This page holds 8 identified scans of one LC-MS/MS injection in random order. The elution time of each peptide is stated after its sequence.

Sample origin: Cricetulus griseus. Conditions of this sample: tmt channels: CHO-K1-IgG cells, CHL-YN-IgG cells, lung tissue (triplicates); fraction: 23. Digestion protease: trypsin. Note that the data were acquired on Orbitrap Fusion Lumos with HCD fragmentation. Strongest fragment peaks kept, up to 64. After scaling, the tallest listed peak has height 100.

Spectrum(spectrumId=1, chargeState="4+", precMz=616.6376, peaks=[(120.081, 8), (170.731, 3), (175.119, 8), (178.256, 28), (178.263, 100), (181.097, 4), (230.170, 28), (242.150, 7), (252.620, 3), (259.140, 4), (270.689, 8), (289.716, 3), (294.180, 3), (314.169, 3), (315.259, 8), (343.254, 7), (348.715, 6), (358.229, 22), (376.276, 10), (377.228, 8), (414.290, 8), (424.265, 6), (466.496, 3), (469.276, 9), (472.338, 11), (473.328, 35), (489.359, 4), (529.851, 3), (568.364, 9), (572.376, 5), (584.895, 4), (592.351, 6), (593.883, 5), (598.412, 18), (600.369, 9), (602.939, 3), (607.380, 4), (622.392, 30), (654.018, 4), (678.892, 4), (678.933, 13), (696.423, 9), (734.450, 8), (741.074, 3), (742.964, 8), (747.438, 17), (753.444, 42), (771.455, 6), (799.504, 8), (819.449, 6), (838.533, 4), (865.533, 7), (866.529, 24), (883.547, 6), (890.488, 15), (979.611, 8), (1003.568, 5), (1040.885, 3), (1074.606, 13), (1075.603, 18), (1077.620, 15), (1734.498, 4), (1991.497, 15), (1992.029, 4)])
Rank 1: [TMT6plex]-QPLQGILQLGQDLK[TMT6plex]PK[TMT6plex]
P(correct): 99%
Other candidates: -
Ions assigned: 230.170 [cleaved tag]; 358.229 [b1]; 376.276 [y1]; 472.338 [y4^2]; 473.328 [y2]; 529.851 [y5^2]; 568.364 [b3]; 593.883 [y6^2]; 622.392 [y7^2]; 678.933 [y8^2]; 696.423 [b4]; 734.450 [y9-NH3^2]; 742.964 [y9^2]; 753.444 [b5]; 799.504 [y10^2]; 838.533 [a6]; 866.529 [b6]; 979.611 [b7]
Eluted at 73.3 min

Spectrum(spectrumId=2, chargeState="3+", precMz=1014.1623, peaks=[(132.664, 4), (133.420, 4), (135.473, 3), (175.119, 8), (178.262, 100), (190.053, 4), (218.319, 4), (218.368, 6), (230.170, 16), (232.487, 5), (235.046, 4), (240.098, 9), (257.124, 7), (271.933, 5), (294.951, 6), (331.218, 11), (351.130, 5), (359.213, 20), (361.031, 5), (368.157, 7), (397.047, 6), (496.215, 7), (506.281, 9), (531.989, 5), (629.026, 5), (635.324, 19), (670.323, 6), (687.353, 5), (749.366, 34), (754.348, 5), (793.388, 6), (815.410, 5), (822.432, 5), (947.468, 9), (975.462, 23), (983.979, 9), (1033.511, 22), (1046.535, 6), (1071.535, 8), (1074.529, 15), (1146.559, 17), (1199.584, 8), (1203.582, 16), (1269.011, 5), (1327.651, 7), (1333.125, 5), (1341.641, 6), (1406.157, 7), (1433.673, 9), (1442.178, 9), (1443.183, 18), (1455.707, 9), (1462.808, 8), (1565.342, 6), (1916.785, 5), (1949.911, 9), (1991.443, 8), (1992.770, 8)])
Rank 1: [TMT6plex]-EFENPEVPREEQQQQQQQQQQR
P(correct): 99%
Other candidates: -
Ions assigned: 175.119 [y1]; 230.170 [cleaved tag]; 257.124 [QQ internal]; 331.218 [a1]; 359.213 [b1]; 506.281 [b2]; 635.324 [b3]; 670.323 [y5-NH3]; 687.353 [y5]; 749.366 [b4]; 793.388 [b11^2]; 815.410 [y6]; 947.468 [a6]; 975.462 [b6]; 983.979 [y15^2]; 1033.511 [y16^2]; 1046.535 [a7]; 1071.535 [y8]; 1074.529 [b7]; 1146.559 [y18^2]; 1199.584 [y9]; 1203.582 [y19^2]; 1327.651 [y10]; 1333.125 [y21-NH3^2]; 1341.641 [y21^2]; 1433.673 [b21^2]; 1455.707 [y11]; 1949.911 [y15-NH3]
Eluted at 38.4 min

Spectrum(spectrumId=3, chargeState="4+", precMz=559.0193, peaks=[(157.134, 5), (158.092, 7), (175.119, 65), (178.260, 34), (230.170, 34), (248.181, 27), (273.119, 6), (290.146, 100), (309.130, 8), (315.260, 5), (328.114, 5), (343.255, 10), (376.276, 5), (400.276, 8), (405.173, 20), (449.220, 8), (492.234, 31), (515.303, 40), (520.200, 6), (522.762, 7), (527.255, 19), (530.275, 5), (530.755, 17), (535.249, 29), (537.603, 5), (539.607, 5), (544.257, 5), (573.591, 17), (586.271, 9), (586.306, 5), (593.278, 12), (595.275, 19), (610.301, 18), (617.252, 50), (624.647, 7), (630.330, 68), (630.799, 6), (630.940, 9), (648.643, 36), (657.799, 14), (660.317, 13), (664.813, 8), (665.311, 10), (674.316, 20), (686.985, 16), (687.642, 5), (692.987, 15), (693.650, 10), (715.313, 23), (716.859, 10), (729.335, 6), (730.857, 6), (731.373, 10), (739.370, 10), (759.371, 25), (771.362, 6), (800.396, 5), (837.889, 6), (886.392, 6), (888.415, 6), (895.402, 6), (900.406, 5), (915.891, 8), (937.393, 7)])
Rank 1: [TMT6plex]-LGDDEERESSLRPDDDR
P(correct): 99%
Other candidates: -
Ions assigned: 158.092 [y1-NH3]; 175.119 [y1]; 230.170 [cleaved tag]; 273.119 [y2-NH3]; 290.146 [y2]; 309.130 [y5^2]; 315.260 [a1]; 328.114 [PDD internal]; 343.255 [b1]; 400.276 [b2]; 405.173 [y3]; 449.220 [y11^3]; 492.234 [y12^3]; 515.303 [b3]; 520.200 [y4]; 522.762 [b7^2]; 530.755 [y9^2]; 535.249 [y13^3]; 539.607 [b12^3]; 573.591 [y14^3]; 586.271 [y10-H2O^2]; 595.275 [y10^2]; 610.301 [b14^3]; 617.252 [y5]; 630.330 [b4]; 630.799 [b9^2]; 630.940 [y16^3]; 648.643 [b15^3]; 664.813 [y11-NH3^2]; 665.311 [b10-H2O^2]; 674.316 [b10^2]; 686.985 [b16^3]; 729.335 [y12-NH3^2]; 730.857 [b11^2]; 731.373 [a5]; 759.371 [b5]; 800.396 [b12-NH3^2]; 888.415 [b6]; 937.393 [y16-NH3^2]
Eluted at 35.5 min

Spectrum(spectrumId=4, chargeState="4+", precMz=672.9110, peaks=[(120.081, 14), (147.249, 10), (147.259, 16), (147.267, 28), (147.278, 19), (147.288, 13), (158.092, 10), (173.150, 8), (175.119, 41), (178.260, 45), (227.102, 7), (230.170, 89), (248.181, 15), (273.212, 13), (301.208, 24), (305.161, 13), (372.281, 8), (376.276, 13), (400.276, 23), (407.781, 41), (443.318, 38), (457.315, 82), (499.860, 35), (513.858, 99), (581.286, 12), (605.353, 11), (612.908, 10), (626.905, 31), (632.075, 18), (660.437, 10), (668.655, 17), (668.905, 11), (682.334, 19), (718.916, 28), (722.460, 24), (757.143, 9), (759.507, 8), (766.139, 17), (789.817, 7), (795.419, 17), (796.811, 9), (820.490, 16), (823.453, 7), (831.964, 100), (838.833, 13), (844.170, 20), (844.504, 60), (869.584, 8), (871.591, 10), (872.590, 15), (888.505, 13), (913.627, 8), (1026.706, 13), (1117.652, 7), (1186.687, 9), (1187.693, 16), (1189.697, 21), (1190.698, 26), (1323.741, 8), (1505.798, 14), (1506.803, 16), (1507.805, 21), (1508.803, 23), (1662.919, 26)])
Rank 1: [TMT6plex]-AVGK[TMT6plex]VIPELNGK[TMT6plex]LTGMAFR
P(correct): 99%
Other candidates: -
Ions assigned: 120.081 [Imm-F]; 158.092 [y1-NH3]; 175.119 [y1]; 227.102 [PE internal]; 230.170 [cleaved tag]; 273.212 [a1]; 301.208 [b1]; 305.161 [y2-NH3]; 372.281 [a2]; 400.276 [b2]; 407.781 [b4^2]; 457.315 [b5^2]; 513.858 [b6^2]; 581.286 [y5]; 605.353 [y9^2]; 626.905 [b8^2]; 632.075 [b12^3]; 668.655 [prec-NH3^4]; 668.905 [prec-NH3^4 iso1]; 682.334 [y6]; 718.916 [y11^2]; 722.460 [b15^3]; 766.139 [b16^3]; 789.817 [b17^3]; 795.419 [y7]; 796.811 [y18^3]; 823.453 [y13-NH3^2]; 831.964 [y13^2]; 838.833 [b18^3]; 888.505 [y14^2]; 913.627 [b5]; 1026.706 [b6]; 1323.741 [y10]; 1662.919 [y13]
Eluted at 65.8 min

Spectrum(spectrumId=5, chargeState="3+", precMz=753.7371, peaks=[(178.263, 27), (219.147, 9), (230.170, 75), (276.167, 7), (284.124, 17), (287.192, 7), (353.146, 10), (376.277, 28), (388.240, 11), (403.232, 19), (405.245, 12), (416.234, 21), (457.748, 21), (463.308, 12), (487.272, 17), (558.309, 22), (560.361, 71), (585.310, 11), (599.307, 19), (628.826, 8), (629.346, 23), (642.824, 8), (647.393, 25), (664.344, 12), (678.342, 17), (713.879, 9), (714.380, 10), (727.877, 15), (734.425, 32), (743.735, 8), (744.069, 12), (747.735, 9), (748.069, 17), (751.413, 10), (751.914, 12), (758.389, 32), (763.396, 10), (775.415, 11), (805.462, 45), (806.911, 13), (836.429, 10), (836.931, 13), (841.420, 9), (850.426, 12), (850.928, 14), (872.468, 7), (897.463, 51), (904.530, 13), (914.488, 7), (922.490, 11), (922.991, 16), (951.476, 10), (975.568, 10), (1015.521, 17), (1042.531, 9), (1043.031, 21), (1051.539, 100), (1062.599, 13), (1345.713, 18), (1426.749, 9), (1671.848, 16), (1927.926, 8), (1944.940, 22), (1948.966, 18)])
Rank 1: [TMT6plex]-GEAAAERPGESAVASSPSK[TMT6plex]
P(correct): 99%
Other candidates: -
Ions assigned: 230.170 [cleaved tag]; 284.124 [PGE internal]; 287.192 [b1]; 376.277 [y1]; 388.240 [a2]; 403.232 [y6^2]; 416.234 [b2]; 457.748 [b7^2]; 463.308 [y2]; 487.272 [b3]; 558.309 [b4]; 560.361 [y3]; 599.307 [b10^2]; 629.346 [b5]; 642.824 [b11^2]; 647.393 [y4]; 678.342 [b12^2]; 727.877 [b13^2]; 734.425 [y5]; 747.735 [prec-H2O^3]; 748.069 [prec-NH3^3]; 751.413 [y13^2]; 751.914 [y13^2 iso1]; 758.389 [b6]; 763.396 [b14^2]; 805.462 [y6]; 806.911 [b15^2]; 841.420 [b16-H2O^2]; 850.426 [b16^2]; 850.928 [b16^2 iso1]; 897.463 [b7-NH3]; 904.530 [y7]; 914.488 [b7]; 922.490 [y17^2]; 922.991 [y17^2 iso1]; 975.568 [y8]; 1051.539 [b9-NH3]; 1062.599 [y9]; 1345.713 [y12]
Eluted at 31.5 min

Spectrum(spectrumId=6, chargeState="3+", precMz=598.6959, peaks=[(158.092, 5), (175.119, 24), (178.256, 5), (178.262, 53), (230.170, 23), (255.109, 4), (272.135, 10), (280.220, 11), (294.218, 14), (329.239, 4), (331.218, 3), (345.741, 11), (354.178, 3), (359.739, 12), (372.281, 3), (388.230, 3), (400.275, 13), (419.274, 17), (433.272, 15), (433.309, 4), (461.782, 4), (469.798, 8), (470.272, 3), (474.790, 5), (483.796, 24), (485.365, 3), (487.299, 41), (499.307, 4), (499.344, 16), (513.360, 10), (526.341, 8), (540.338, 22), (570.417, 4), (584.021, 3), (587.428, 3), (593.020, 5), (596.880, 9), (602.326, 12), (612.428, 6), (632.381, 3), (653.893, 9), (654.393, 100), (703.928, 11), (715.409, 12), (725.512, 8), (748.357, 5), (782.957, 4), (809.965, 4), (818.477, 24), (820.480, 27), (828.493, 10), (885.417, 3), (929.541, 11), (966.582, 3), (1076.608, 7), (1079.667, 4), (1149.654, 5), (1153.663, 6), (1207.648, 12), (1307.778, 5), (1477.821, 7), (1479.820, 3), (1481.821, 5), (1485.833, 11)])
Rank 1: [TMT6plex]-K[TMT6plex]MFTLLDVVNR
P(correct): 99%
Other candidates: -
Ions assigned: 158.092 [y1-NH3]; 175.119 [y1]; 230.170 [cleaved tag]; 272.135 [y2-NH3]; 294.218 [b1^2]; 359.739 [b2^2]; 388.230 [y3]; 433.272 [b3^2]; 470.272 [y4-NH3]; 474.790 [b4-H2O^2]; 483.796 [b4^2]; 487.299 [y4]; 540.338 [b5^2]; 587.428 [b1]; 593.020 [prec-NH3^3]; 596.880 [b6^2]; 602.326 [y5]; 654.393 [b7^2]; 703.928 [b8^2]; 715.409 [y6]; 828.493 [y7]; 929.541 [y8]; 966.582 [b4]; 1076.608 [y9]; 1079.667 [b5]; 1207.648 [y10]; 1307.778 [b7]
Eluted at 68.9 min

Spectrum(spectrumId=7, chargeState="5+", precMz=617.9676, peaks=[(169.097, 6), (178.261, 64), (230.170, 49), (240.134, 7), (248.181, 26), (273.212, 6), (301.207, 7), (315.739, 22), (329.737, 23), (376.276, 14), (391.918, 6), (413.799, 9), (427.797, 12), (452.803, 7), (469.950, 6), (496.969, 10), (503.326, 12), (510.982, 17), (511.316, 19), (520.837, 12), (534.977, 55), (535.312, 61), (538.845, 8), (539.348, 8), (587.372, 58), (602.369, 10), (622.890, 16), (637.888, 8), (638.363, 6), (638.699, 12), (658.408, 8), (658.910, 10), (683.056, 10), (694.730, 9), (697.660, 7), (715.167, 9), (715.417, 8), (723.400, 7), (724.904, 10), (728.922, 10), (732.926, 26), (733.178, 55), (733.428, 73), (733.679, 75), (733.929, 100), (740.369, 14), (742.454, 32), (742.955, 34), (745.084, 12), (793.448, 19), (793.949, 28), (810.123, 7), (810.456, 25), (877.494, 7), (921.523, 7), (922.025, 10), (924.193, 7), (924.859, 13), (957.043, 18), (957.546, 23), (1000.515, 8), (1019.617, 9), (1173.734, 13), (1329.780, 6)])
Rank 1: [TMT6plex]-AK[TMT6plex]PVWYAGRDPAAAPATGNK[TMT6plex]K[TMT6plex]
P(correct): 99%
Other candidates: -
Ions assigned: 230.170 [cleaved tag]; 240.134 [PAA internal]; 273.212 [a1]; 301.207 [b1]; 329.737 [b2^2]; 376.276 [y1]; 391.918 [y7^3]; 427.797 [b4^2]; 452.803 [y4^2]; 503.326 [y5^2]; 520.837 [b5^2]; 534.977 [b10^3]; 535.312 [b10^3 iso1]; 538.845 [y6^2]; 539.348 [y6^2 iso1]; 587.372 [y7^2]; 602.369 [b6^2]; 622.890 [y8^2]; 637.888 [b7^2]; 638.363 [b14^3]; 638.699 [b14^3 iso1]; 658.408 [y9^2]; 658.910 [y9^2 iso1]; 742.454 [y11^2]; 742.955 [y11^2 iso1]; 793.448 [b10-NH3^2]; 793.949 [b10-NH3^2 iso1]; 810.123 [y19^3]; 877.494 [b12-NH3^2]; 921.523 [b13^2]; 922.025 [b13^2 iso1]; 957.043 [b14^2]; 957.546 [b14^2 iso1]; 1173.734 [y7]
Eluted at 44.4 min

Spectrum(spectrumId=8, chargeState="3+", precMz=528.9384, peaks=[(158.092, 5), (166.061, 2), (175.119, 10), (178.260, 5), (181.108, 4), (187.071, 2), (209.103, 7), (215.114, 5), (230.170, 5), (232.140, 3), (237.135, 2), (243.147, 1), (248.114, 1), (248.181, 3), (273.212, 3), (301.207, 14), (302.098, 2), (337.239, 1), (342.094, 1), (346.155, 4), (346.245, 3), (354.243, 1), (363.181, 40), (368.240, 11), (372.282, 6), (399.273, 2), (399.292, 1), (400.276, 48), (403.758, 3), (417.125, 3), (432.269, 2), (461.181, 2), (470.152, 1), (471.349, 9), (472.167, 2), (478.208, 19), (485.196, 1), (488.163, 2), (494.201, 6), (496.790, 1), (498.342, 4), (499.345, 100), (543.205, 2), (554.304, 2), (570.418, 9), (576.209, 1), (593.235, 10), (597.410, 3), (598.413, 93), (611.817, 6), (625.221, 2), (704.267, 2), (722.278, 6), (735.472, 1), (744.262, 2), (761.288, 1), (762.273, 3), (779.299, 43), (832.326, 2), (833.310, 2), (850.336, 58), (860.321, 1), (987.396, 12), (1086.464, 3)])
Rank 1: [TMT6plex]-AVVVHAGEDDMGR
P(correct): 99%
Other candidates: -
Ions assigned: 158.092 [y1-NH3]; 175.119 [y1]; 181.108 [HA-CO internal]; 187.071 [GE internal]; 209.103 [HA internal]; 215.114 [y2-NH3]; 230.170 [cleaved tag]; 232.140 [y2]; 237.135 [VH internal]; 273.212 [a1]; 301.207 [b1]; 302.098 [GED internal]; 346.155 [y3-NH3]; 363.181 [y3]; 368.240 [b5^2]; 372.282 [a2]; 400.276 [b2]; 403.758 [b6^2]; 417.125 [GEDD internal]; 432.269 [b7^2]; 461.181 [y4-NH3]; 471.349 [a3]; 478.208 [y4]; 485.196 [y9-H2O^2]; 494.201 [y9^2]; 496.790 [b8^2]; 499.345 [b3]; 554.304 [b9^2]; 570.418 [a4]; 576.209 [y5-NH3]; 593.235 [y5]; 598.413 [b4]; 611.817 [b10^2]; 704.267 [y6-H2O]; 722.278 [y6]; 735.472 [b5]; 761.288 [y7-H2O]; 762.273 [y7-NH3]; 779.299 [y7]; 832.326 [y8-H2O]; 833.310 [y8-NH3]; 850.336 [y8]; 987.396 [y9]; 1086.464 [y10]
Eluted at 35.6 min